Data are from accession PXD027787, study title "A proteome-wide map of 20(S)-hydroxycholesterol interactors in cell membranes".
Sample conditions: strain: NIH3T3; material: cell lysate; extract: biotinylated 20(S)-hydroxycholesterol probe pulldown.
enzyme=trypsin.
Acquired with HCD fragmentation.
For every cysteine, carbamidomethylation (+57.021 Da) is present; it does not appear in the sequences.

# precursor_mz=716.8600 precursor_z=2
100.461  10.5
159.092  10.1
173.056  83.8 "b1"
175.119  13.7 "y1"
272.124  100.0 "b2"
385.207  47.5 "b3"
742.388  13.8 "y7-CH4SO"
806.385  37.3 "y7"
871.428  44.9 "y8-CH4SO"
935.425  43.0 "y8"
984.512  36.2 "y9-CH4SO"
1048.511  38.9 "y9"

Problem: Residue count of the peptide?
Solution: 12 residues long.

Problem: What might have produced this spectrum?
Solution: {"(carb)-EVLLEAQDM(ox)AVR": 0.90}